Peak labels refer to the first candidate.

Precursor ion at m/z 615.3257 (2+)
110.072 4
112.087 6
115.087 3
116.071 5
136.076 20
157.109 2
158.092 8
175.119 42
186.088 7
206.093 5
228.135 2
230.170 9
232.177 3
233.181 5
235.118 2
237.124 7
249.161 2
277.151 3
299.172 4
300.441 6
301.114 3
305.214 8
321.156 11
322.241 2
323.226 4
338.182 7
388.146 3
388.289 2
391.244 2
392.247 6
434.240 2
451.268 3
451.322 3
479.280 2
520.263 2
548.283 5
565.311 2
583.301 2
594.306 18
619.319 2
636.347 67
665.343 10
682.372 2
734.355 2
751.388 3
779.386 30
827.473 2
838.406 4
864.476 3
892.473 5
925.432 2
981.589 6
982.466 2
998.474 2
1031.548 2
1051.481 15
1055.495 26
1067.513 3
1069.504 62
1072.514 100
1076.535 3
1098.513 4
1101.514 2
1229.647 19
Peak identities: y1 +R = 175.119, y2 +Y = 338.182, y3 +L = 451.268, y4 +N = 565.311, y5 +A = 636.347, y7 +SD = 838.406, b1 +(tmtpro)-S = 392.247, b2 +S = 479.280, b3 +D = 594.306, b4 +A = 665.343, b5 +N = 779.386, b6 +L = 892.473, y1-H2O = 157.109, y1-NH3 = 158.092, y2-NH3 = 321.156, y3-NH3 = 434.240, y4-NH3 = 548.283, y5-NH3 = 619.319, y6-NH3 = 734.355, a5 = 751.388, a6 = 864.476, parent = 1229.647, internal-AN = 186.088, internal-NL = 228.135, internal-ANL = 299.172, internal-DAN = 301.114, internal-SDAN = 388.146, imm. R-NH3 = 112.087, imm. Y = 136.076, tag ion = 305.214
Match: (tmtpro)-SSDANLYR, 99%
Theoretical neutral mass: 1228.6373 Da | Matched intensity: 50% | Backbone bonds with an ion: 7 of 7 | Observed mass: 1228.637 Da

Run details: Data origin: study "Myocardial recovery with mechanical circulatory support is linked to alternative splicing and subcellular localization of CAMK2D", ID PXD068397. Taxon: Homo sapiens. For digestion, trypsin was used. These spectra were measured on Q Exactive HF-X. Charge deconvolution was applied to those fragments whose charge was readable.